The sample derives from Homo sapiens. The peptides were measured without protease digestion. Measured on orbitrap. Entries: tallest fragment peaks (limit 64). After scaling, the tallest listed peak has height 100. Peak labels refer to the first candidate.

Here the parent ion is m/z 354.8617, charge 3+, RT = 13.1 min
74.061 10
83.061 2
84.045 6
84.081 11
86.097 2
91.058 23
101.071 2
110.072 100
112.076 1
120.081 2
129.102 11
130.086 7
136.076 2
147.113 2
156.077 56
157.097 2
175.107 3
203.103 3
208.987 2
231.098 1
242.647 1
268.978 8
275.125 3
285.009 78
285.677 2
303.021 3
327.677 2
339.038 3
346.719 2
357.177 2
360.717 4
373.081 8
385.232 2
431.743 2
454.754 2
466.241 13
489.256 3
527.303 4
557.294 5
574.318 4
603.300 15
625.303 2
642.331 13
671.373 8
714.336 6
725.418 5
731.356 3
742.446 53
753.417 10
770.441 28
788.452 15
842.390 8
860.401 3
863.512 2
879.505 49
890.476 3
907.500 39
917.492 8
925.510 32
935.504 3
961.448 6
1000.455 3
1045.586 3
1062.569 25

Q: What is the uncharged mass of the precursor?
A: M = (m/z − 1.00728) × 3 = 1061.563 Da.

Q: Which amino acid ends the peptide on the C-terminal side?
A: Histidine, H.

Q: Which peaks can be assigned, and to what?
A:
y1 156.08
y4 489.26
y6 603.30
b5 574.32
b6 671.37
b7 770.44
b8 907.50
y2-18 275.13
b5-17 557.29
b6-17(2+) 327.68
b7-17 753.42
b8-17 890.48
a7 742.45
a8 879.51
precursor 1062.57
imm. H 110.07
imm. F 120.08

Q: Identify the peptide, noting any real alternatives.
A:
- RRFGGPVHH	99%